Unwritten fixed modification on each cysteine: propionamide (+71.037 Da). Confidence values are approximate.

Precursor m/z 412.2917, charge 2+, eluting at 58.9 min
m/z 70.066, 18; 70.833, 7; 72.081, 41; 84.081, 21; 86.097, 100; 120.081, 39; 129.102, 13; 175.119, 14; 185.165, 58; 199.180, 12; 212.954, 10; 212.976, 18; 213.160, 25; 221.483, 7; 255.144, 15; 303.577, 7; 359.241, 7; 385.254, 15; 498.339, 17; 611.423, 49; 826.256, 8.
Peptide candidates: {"VLLLIPR": "50%", "VILLLPR": "50%"}
Observed mass: 822.569 Da
Fragment matches (top candidate): 86.10 -> imm L/I, 185.17 -> a2, 611.42 -> y5, 72.08 -> imm V, 213.16 -> b2, 70.07 -> imm P, 498.34 -> y4, 385.25 -> y3, 255.14 -> y2-17, 175.12 -> y1

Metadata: Species: Bos taurus. Sample conditions: strain: German Holstein; material: kidney cortex and medulla; medium: total mixed ration, 15% crude protein. Digestion of the proteins employed trypsin. Instrument for these spectra: Q Exactive HF.